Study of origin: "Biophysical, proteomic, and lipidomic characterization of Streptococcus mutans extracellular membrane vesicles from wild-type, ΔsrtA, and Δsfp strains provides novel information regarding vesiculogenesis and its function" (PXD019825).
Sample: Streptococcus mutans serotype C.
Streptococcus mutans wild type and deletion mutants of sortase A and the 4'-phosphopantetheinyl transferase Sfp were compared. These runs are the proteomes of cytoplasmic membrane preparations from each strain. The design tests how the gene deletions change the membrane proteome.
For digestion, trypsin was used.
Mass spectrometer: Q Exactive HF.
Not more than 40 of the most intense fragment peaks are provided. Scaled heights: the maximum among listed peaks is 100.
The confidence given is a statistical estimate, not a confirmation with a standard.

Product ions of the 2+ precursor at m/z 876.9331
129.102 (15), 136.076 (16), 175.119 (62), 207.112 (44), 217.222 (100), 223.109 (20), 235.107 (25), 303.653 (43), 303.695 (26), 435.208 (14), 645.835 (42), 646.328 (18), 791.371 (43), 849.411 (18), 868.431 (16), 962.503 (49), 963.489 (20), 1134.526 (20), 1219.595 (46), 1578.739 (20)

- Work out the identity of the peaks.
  {"y1 +R": 175.119, "y3 +ME": 435.208, "y7": 849.411, "y8 +L": 962.503, "y10 +GD": 1134.526, "y11++ +R": 645.835, "b2 +AY": 235.107, "b7": 791.371, "b11": 1219.595, "b14 +VME": 1578.739, "a2": 207.112, "p-NH3++": 868.431, "imm Y": 136.076}

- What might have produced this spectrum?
  AYLDRGDLSVEVMER
Confidence: confident
Lower-ranked matches: nothing close

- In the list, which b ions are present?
  b2, b7, b11 and b14.

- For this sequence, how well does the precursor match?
  m/z calculated: 876.9329. Resulting error: +0.2 ppm.